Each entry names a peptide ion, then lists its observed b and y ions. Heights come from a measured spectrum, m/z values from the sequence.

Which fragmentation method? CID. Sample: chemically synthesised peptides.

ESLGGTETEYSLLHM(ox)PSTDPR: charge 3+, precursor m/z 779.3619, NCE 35
272.172 51.0 (y2)
288.143 0.1 (y5²⁺)
330.166 0.7 (b3)
336.669 0.2 (y6²⁺)
387.187 0.9 (b4)
387.199 0.9 (y3)
410.187 0.5 (y7²⁺)
444.209 0.6 (b5)
478.716 4.4 (y8²⁺)
488.246 0.5 (y4)
535.258 2.7 (y9²⁺)
545.257 0.4 (b6)
575.278 0.9 (y5)
591.800 4.1 (y10²⁺)
635.316 7.8 (y11²⁺)
672.331 3.6 (y6)
674.299 2.1 (b7)
716.848 11.8 (y12²⁺)
759.360 1.2 (b14²⁺)
819.367 1.3 (y7)
831.893 23.3 (y14²⁺)
832.877 8.9 (b15²⁺)
881.404 0.1 (b16²⁺)
896.415 18.9 (y15²⁺)
904.389 1.7 (b9)
924.920 4.9 (b17²⁺)
946.938 22.0 (y16²⁺)
956.425 0.1 (y8)
975.443 35.4 (b18²⁺)
975.449 35.4 (y17²⁺)
1003.960 41.7 (y18²⁺)
1032.957 100.0 (b19²⁺)
1060.502 10.8 (y19²⁺)
1067.453 1.0 (b10)
1069.510 0.3 (y9)
1081.483 0.2 (b20²⁺)
1104.018 0.5 (y20²⁺)
1154.485 0.9 (b11)
1182.594 0.1 (y10)
1267.569 0.1 (b12)
1269.626 0.3 (y11)
1380.653 0.9 (b13)
1517.712 1.2 (b14)
1664.747 0.4 (b15)
1848.832 0.2 (b17)

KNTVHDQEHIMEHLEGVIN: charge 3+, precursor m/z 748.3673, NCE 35
222.134 0.1 (b4²⁺)
243.145 0.4 (b2)
246.145 5.0 (y2)
290.664 0.1 (b5²⁺)
344.193 0.4 (b3)
345.213 0.1 (y3)
391.214 0.3 (y7²⁺)
402.235 0.9 (y4)
443.261 0.9 (b4)
521.255 0.3 (y9²⁺)
531.277 3.0 (y5)
545.257 2.6 (b9²⁺)
580.320 1.9 (b5)
601.799 4.3 (b10²⁺)
644.361 3.2 (y6)
646.327 23.8 (y11²⁺)
667.320 36.5 (b11²⁺)
695.347 13.8 (b6)
710.848 98.3 (y12²⁺)
781.420 2.6 (y7)
800.370 2.6 (b13²⁺)
823.406 1.8 (b7)
856.912 9.0 (b14²⁺)
900.920 4.1 (y15²⁺)
910.463 3.3 (y8)
921.434 17.2 (b15²⁺)
949.944 11.2 (b16²⁺)
950.455 11.2 (y16²⁺)
952.448 2.0 (b8)
999.479 100.0 (b17²⁺)
1000.978 16.6 (y17²⁺)
1041.503 2.5 (y9)
1056.021 67.2 (b18²⁺)
1058.000 11.3 (y18²⁺)
1089.507 1.2 (b9)
1154.587 1.1 (y10)
1202.591 0.6 (b10)
1291.646 15.4 (y11)
1333.632 0.2 (b11)
1420.689 0.1 (y12)
1462.674 0.3 (b12)

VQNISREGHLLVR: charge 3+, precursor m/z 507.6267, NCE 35
175.119 1.8 (y1)
194.139 1.5 (y3²⁺)
228.134 9.4 (b2)
274.187 1.3 (y2)
319.211 3.3 (y5²⁺)
342.177 2.4 (b3)
347.722 6.1 (y6²⁺)
349.701 0.3 (b6²⁺)
387.271 5.9 (y3)
412.243 0.3 (y7²⁺)
414.222 2.0 (b7²⁺)
442.733 1.5 (b8²⁺)
455.261 2.4 (b4)
490.293 7.8 (y8²⁺)
500.355 10.8 (y4)
511.262 0.5 (b9²⁺)
533.809 18.8 (y9²⁺)
542.293 0.5 (b5)
567.804 5.5 (b10²⁺)
590.352 13.1 (y10²⁺)
624.346 2.2 (b11²⁺)
637.414 4.0 (y5)
647.373 100.0 (y11²⁺)
694.436 1.6 (y6)
698.394 0.8 (b6)
711.402 12.8 (y12²⁺)
823.478 0.4 (y7)
827.437 3.2 (b7)
884.458 2.4 (b8)
1021.517 0.2 (b9)
1134.601 0.1 (b10)
1247.686 0.1 (b11)

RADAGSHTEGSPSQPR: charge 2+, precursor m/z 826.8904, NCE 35
272.172 4.1 (y2)
343.172 37.0 (b3)
400.230 3.3 (y3)
414.210 2.3 (b4)
491.720 4.5 (b10²⁺)
558.263 2.9 (b6)
583.763 2.9 (b12²⁺)
584.315 9.4 (y5)
627.279 5.1 (b13²⁺)
671.347 6.7 (y6)
691.308 14.6 (b14²⁺)
695.322 27.0 (b7)
728.369 58.3 (y7)
748.840 6.7 (y15²⁺)
796.370 47.7 (b8)
857.411 23.0 (y8)
925.412 42.0 (b9)
982.434 12.2 (b10)
1069.466 10.0 (b11)
1095.518 10.5 (y10)
1166.518 9.7 (b12)
1182.550 3.9 (y11)
1239.571 15.5 (y12)
1253.551 7.5 (b13)
1310.608 100.0 (y13)
1381.609 14.7 (b14)
1425.635 11.4 (y14)
1496.672 18.8 (y15)

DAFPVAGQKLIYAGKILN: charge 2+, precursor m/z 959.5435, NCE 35
334.140 4.6 (b3)
359.229 1.8 (y3)
431.193 6.0 (b4)
487.324 3.8 (y4)
514.282 1.3 (b10²⁺)
530.261 7.7 (b5)
544.345 13.7 (y5)
570.824 2.3 (b11²⁺)
601.298 18.1 (b6)
615.382 12.9 (y6)
652.356 2.8 (b12²⁺)
658.320 4.7 (b7)
659.398 2.1 (y12²⁺)
687.874 9.8 (b13²⁺)
694.917 8.2 (y13²⁺)
716.385 5.0 (b14²⁺)
744.451 5.9 (y14²⁺)
778.446 30.3 (y7)
780.433 14.0 (b15²⁺)
786.378 16.2 (b8)
792.977 99.8 (y15²⁺)
836.975 93.1 (b16²⁺)
866.511 25.0 (y16²⁺)
891.530 10.8 (y8)
893.517 100.0 (b17²⁺)
902.030 59.6 (y17²⁺)
914.473 9.6 (b9)
1004.614 8.9 (y9)
1027.557 26.0 (b10)
1132.709 10.6 (y10)
1140.641 85.6 (b11)
1260.767 5.3 (y11)
1303.704 37.8 (b12)
1317.789 33.4 (y12)
1374.742 38.6 (b13)
1388.826 15.7 (y13)
1431.763 19.1 (b14)
1487.894 3.7 (y14)
1559.858 8.8 (b15)
1584.947 11.9 (y15)
1672.942 0.6 (b16)
1732.016 0.1 (y16)
1786.026 0.1 (b17)

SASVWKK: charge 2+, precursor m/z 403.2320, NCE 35
147.113 21.7 (y1)
159.076 0.2 (b2)
275.208 31.6 (y2)
324.197 27.3 (y5²⁺)
330.179 1.8 (b6²⁺)
461.287 0.9 (y3)
531.256 100.0 (b5)
560.355 1.6 (y4)
659.351 78.9 (b6)

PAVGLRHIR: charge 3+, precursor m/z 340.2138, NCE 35
169.097 8.8 (b2)
175.119 4.9 (y1)
213.135 0.6 (y3²⁺)
268.166 1.4 (b3)
288.203 1.0 (y2)
291.185 0.5 (y4²⁺)
297.690 3.3 (b6²⁺)
325.187 0.8 (b4)
347.727 0.9 (y5²⁺)
366.219 1.4 (b7²⁺)
376.238 11.7 (y6²⁺)
422.761 1.5 (b8²⁺)
425.772 93.5 (y7²⁺)
438.271 0.4 (b5)
461.291 100.0 (y8²⁺)
581.363 0.1 (y4)
594.372 0.1 (b6)
694.447 0.1 (y5)
731.431 0.5 (b7)
751.469 0.1 (y6)